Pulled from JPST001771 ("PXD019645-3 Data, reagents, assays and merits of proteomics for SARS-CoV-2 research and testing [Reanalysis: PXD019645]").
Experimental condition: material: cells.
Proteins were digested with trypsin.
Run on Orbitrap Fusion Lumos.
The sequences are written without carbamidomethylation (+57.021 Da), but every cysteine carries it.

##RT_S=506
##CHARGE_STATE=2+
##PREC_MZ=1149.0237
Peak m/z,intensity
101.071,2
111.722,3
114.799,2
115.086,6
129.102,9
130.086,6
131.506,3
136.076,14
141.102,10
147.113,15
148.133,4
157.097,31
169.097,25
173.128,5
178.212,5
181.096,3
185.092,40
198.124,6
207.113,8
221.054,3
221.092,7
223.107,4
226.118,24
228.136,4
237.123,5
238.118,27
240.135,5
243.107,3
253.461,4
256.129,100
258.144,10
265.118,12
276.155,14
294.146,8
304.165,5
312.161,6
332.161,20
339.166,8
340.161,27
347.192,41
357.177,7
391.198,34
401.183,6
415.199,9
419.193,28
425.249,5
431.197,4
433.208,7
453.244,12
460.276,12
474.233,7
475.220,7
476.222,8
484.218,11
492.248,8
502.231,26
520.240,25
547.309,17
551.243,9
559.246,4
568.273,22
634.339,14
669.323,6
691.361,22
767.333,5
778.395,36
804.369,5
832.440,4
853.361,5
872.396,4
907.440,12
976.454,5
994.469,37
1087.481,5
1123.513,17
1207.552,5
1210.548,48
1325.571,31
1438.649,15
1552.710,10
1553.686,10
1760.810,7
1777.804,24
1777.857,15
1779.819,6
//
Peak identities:
256.13  b3
1210.55  y12
347.19  y3
185.09  b2
994.47  y10
778.40  y8
391.20  a4
157.10  a2
1325.57  y13
419.19  b4
340.16  internal PQN
238.12  b3-H2O
502.23  b5-H2O
520.24  b5
169.10  internal PA
226.12  internal PQ
1777.80  y17
691.36  y7
568.27  internal PQNLD
332.16  internal PAY
547.31  y5
1123.51  y11
147.11  y1
1438.65  y14
136.08  Y immonium
634.34  y6
276.16  y2
265.12  internal YT
460.28  y4
907.44  y9
453.24  internal PQNL
258.14  y2-H2O
1552.71  y15
141.10  internal PA-CO
129.10  y1-H2O
492.25  a5
433.21  internal PAYT
198.12  internal PQ-CO
130.09  y1-NH3
401.18  b4-H2O
237.12  internal YT-CO
976.45  y10-H2O
228.14  a3
243.11  internal QN
101.07  Q immonium
Sequence: SPAYTPQNLDSESESGSSIAEK, confident, 99%
Modifications: none | Calculated mass: 2296.0343 Da | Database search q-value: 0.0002 | Neutral mass: 2296.033 Da